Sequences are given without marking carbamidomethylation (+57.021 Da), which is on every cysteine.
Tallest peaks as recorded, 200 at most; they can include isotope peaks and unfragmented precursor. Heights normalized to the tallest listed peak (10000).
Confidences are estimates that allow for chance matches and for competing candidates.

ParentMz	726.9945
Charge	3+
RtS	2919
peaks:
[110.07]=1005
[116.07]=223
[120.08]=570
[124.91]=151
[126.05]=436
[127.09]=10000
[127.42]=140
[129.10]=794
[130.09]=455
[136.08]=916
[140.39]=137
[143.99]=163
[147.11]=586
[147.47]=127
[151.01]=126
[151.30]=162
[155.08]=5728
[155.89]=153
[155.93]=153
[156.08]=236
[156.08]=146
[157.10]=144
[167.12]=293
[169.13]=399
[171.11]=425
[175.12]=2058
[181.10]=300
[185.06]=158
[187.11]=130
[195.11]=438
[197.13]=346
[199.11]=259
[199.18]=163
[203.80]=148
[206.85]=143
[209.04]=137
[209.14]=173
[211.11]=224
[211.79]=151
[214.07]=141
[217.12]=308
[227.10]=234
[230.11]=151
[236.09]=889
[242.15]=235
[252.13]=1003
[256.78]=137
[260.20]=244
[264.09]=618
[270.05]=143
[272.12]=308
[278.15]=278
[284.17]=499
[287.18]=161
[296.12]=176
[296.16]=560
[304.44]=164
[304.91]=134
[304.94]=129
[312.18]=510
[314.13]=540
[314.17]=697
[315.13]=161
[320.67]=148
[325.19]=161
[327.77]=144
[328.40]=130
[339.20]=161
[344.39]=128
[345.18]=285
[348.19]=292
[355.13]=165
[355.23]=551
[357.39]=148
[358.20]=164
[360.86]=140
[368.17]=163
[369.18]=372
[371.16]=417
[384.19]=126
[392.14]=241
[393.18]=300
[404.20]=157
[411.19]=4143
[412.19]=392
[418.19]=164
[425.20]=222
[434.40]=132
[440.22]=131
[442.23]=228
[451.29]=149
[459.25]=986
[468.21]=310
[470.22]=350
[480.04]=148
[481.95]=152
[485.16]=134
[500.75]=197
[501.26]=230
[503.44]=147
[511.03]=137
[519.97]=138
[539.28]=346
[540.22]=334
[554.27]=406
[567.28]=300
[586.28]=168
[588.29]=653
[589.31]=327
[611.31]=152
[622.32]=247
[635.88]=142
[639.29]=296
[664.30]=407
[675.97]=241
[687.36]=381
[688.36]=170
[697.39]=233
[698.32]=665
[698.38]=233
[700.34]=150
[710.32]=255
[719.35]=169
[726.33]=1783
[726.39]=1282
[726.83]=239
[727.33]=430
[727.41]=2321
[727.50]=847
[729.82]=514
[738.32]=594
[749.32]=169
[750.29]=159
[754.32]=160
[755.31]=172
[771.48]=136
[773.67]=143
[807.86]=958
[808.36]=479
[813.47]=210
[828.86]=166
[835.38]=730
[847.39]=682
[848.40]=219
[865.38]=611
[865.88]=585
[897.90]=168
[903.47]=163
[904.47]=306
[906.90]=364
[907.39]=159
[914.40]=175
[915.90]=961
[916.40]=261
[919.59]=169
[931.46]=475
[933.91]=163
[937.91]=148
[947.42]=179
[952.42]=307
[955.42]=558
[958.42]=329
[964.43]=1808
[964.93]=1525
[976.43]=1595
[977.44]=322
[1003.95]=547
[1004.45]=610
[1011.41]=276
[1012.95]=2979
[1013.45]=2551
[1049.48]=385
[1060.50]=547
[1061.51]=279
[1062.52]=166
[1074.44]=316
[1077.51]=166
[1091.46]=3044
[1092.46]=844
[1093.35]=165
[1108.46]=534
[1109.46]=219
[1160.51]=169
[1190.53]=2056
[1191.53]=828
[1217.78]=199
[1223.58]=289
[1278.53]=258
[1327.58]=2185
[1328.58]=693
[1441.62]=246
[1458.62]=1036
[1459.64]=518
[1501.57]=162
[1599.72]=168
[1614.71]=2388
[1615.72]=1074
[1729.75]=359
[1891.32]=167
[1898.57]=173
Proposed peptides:
#1 GPPPTN[Deamidated]GVMHVDECVEFHR | 0.99
Error: -0.3 ppm; Source protein: Cytoplasmic FMR1-interacting protein 2 (CYFIP2, Q96F07); Stretches of unproven order: G1-P2, G7-V8
Assigned peaks:
ion	m/z
y1+	175.12
y2+	312.18
y3+	459.25
y4+	588.29
y5+	687.36
y6+	847.39
y7+	976.43
y8+	1091.46
y9+	1190.53
y10+	1327.58
y10++	664.30
y11+	1458.62
y11++	729.82
y13+	1614.71
y13++	807.86
y14+	1729.75
y14++	865.38
y15++	915.90
y16++	964.43
y17++	1012.95
b2+	155.08
b3+	252.13
y7-H2O+	958.42
y8-NH3+	1074.44
y15-H2O++	906.90
y16-H2O++	955.42
y17-H2O++	1003.95
a2+	127.09
internal GV-CO	129.10
internal GV	157.10
internal PP-CO	167.12
internal PT-CO	171.11
internal PT-H2O	181.10
internal PP	195.11
internal PT	199.11
internal N[Deamidated]GV	272.12
internal PPT-H2O	278.15
internal PTN[Deamidated]-H2O	296.12
internal PPT	296.16
internal PTN[Deamidated]	314.13
internal VMH	368.17
internal PTN[Deamidated]G	371.16
internal PPTN[Deamidated]	411.19
internal GVMH	425.20
internal PPTN[Deamidated]G	468.21
internal PTN[Deamidated]GV	470.22
internal PPTN[Deamidated]GV	567.28
H immonium	110.07
F immonium	120.08
internal PPTN[Deamidated] iso1	412.19
y5+ iso1	688.36
y13++ iso1	808.36
y14++ iso1	865.88
y15-H2O++ iso1	907.39
y15++ iso1	916.40
y16++ iso1	964.93
y7+ iso1	977.44
y17-H2O++ iso1	1004.45
y17++ iso1	1013.45
y8+ iso1	1092.46
y9+ iso1	1191.53
y10+ iso1	1328.58
y11+ iso1	1459.64
y13+ iso1	1615.72

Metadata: The specimen is from Homo sapiens. Experimental condition: clinical group: histologically normal; time: adult; material: frontal cortex; extract: basic reversed-phase peptide fractionation; method: basic reversed-phase fractionation, LTQ Orbitrap Elite; fraction: 21. Peptides were generated by digestion with trypsin. Ions fragmented via HCD.